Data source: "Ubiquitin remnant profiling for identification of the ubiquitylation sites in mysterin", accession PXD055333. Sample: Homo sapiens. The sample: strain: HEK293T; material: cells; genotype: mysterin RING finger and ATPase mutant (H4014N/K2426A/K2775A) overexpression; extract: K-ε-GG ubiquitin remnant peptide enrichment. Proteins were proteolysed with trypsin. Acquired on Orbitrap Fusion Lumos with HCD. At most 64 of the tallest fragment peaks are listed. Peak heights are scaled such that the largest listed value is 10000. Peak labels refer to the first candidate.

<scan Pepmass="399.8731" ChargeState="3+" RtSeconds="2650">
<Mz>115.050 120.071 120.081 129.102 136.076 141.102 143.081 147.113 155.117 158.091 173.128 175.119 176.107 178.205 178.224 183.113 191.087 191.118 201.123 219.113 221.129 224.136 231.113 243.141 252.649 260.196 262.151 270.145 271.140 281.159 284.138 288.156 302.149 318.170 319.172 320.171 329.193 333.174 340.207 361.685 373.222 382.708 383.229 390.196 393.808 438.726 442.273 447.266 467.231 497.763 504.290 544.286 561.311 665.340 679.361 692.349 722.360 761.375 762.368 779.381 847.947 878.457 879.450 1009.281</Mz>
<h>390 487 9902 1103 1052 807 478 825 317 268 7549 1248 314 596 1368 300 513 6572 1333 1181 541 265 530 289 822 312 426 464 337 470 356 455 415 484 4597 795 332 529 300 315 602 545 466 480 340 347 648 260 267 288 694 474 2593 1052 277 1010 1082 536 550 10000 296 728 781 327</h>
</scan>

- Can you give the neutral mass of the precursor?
  Neutral mass: 1196.597 Da; formula: (m/z − 1.00728) × 3.

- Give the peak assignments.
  {"y(1)": 175.119, "y(2)": 262.151, "y(3)": 319.172, "y(4)": 561.311, "y(4)(2+)": 281.159, "y(5)": 692.349, "y(6)": 779.381, "y(6)(2+)": 390.196, "y(7)": 878.457, "b(2)": 219.113, "b(7)": 879.450, "y(1)-17": 158.091, "y(4)-17": 544.286, "y(6)-18": 761.375, "b(3)-18": 302.149, "a(2)": 191.118, "internal-TV-28": 173.128, "internal-TV-18": 183.113, "internal-TV": 201.123, "internal-TVS-18": 270.145, "internal-TVS": 288.156, "imm F": 120.081}

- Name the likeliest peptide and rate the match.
  AFTVSMK[GG]GSR
Confidence: 0.99

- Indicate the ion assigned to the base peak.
  m/z 779.381 corresponds to y(6), i.e. the last 6 residues (SMKGSR), charge 1+.

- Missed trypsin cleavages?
  No missed cleavages.

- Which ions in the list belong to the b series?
  b2 and b7.